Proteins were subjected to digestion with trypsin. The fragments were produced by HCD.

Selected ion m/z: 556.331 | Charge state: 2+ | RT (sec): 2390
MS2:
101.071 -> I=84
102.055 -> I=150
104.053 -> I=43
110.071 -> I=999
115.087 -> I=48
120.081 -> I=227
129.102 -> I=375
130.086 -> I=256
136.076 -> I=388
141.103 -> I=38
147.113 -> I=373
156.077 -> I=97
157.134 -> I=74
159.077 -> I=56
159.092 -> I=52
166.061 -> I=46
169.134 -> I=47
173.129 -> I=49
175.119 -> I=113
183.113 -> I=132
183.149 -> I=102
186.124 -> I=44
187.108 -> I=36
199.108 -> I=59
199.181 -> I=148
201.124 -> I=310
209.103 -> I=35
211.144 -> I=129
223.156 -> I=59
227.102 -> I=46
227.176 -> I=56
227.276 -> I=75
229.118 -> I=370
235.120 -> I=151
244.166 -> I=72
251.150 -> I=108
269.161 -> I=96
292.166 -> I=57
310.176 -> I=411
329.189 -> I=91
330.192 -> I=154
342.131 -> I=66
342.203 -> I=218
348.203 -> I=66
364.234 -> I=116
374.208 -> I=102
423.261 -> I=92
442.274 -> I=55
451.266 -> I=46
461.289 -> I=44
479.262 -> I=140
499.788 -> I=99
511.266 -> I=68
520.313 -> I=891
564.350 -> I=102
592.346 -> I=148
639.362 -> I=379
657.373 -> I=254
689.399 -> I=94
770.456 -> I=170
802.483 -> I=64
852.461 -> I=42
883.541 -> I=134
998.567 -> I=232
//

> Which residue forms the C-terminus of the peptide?
K = lysine.

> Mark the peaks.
[(110.071, "imm(H)"), (129.102, "y1-H2O"), (130.086, "y1-NH3"), (136.076, "imm(Y)"), (147.113, "y1"), (183.149, "internal-PI-CO"), (199.181, "internal-LL-CO"), (201.124, "a2"), (211.144, "internal-PI"), (223.156, "internal-LH-CO"), (227.176, "internal-LL"), (229.118, "b2"), (235.120, "internal-HP"), (251.150, "internal-LH"), (292.166, "y2-H2O"), (310.176, "y2"), (329.189, "y5^2"), (342.203, "b3"), (348.203, "internal-LHP"), (364.234, "internal-LLH"), (374.208, "internal-PIY"), (423.261, "y3"), (442.274, "y7^2"), (461.289, "internal-LLHP"), (479.262, "internal-DLLH"), (499.788, "y8^2"), (511.266, "internal-HPIY"), (520.313, "y4"), (564.350, "a5"), (592.346, "b5"), (657.373, "y5"), (689.399, "b6"), (770.456, "y6"), (802.483, "b7"), (883.541, "y7"), (998.567, "y8")]

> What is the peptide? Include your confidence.
LDLLHPIYK
Conf.: near certain